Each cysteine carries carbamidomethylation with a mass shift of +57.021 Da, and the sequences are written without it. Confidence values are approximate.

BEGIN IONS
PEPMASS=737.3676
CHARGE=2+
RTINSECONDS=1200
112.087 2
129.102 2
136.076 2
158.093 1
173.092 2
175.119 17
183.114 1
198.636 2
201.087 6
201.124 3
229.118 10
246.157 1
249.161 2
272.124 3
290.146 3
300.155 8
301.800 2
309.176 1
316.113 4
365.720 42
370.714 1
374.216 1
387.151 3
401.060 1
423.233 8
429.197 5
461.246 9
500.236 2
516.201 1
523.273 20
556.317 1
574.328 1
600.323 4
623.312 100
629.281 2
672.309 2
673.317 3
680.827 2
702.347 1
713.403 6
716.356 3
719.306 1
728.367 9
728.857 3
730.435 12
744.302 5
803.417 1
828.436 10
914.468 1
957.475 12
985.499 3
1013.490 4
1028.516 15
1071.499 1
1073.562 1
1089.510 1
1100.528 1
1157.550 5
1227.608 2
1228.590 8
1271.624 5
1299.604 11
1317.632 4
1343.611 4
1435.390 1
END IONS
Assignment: LDAEAEDLRSQAR
Match probability: 99%
Alternatives: none
Calculated monoisotopic mass: 1472.7219 Da; Intensity explained: 90%; Bonds covered: 11 of 12; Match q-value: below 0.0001; From protein: Uncharacterized protein (SMACR_02840, A0A8S8ZV32); Protein positions: 699-711; Organism: Sordaria macrospora; Observed mass: 1472.721 Da
Annotated peaks: 112.09 (immonium R-NH3); 158.09 (y1-NH3); 173.09 (int AE-CO); 175.12 (y1); 201.09 (int AE); 201.12 (a2); 229.12 (b2); 246.16 (y2); 272.12 (int AEA); 300.16 (b3); 316.11 (int DAE); 365.72 (y6^2); 374.22 (y3); 387.15 (int DAEA); 423.23 (y7^2); 429.20 (b4); 461.25 (y4); 500.24 (b5); 523.27 (y9^2); 600.32 (y5-NH3); 623.31 (y11^2); 629.28 (b6); 672.31 (y12-NH3^2); 680.83 (y12^2); 713.40 (y6-NH3); 728.37 (precursor-H2O^2); 728.86 (precursor-NH3^2); 730.44 (y6); 744.30 (b7); 828.44 (y7-NH3); 957.48 (y8-NH3); 985.50 (a9); 1013.49 (b9); 1028.52 (y9-NH3); 1100.53 (b10); 1157.55 (y10-NH3); 1227.61 (y11-H2O); 1228.59 (b11); 1271.62 (a12); 1299.60 (b12); 1343.61 (y12-NH3)

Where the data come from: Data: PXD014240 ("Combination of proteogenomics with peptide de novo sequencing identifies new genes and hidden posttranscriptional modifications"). The material is from Sordaria macrospora. Sample conditions: strain: R19027 (wild type); genotype: wild type; genome: PRJNA391581; material: mycelium; time: 7 days; medium: BMM liquid medium; method: trypsin digestion, pH 8. Digest: trypsin.